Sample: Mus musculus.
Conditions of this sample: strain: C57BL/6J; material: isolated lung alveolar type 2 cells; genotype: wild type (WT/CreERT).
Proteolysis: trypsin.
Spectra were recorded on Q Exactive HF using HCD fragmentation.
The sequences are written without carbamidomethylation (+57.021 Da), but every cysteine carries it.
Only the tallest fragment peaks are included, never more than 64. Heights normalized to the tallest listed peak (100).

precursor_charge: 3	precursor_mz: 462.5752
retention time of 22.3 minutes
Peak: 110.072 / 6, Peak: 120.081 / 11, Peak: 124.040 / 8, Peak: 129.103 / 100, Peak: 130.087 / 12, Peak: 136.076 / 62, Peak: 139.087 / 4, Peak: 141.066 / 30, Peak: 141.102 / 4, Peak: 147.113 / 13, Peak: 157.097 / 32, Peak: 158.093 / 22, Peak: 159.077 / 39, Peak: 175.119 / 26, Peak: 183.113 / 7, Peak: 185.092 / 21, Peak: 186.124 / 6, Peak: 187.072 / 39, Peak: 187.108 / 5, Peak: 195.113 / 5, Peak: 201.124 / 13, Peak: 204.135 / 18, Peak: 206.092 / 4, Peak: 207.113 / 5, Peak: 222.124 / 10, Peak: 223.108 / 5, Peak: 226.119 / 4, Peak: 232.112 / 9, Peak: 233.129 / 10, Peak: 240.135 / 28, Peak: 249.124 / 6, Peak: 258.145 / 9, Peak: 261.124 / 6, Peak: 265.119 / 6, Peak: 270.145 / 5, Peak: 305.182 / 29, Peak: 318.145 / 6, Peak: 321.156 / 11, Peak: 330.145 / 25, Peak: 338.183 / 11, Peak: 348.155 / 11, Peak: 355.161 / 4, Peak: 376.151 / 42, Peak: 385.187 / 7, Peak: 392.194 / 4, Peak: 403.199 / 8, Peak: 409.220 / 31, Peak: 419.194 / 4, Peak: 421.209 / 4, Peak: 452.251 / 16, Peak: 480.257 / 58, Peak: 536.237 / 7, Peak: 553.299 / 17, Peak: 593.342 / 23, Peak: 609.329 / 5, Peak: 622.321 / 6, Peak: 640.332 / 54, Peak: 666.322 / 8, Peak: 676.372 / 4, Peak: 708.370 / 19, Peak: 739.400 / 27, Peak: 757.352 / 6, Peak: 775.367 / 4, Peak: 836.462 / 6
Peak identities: {"imm(Y)": 136.08, "y1-NH3": 158.09, "y1": 175.12, "b2-H2O": 240.14, "b2": 258.15, "y2-NH3": 321.16, "y2": 338.18, "y3-NH3": 392.19, "b3-H2O": 403.20, "y3": 409.22, "b3": 421.21, "y4": 480.26, "internal YEKD": 536.24, "y5": 593.34, "y6": 708.37, "b6-H2O": 775.37, "y7": 836.46}
Putative peptide: EKYEKDIAAYR
Estimated confidence: 0.99
PTMs: none; Elemental formula: C62H96N16O20; Calculated monoisotopic mass: 1384.6987 Da; Explained intensity: 32%; Bond coverage: 9 of 10; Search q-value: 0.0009; Measured neutral mass: 1384.704 Da
Probable second peptide in the scan: GEVSTFTGK [z=2] - y1 147.11, b2 187.07, y2 204.14, y3 305.18, y4 452.25, y5 553.30, y6 640.33, y7 739.40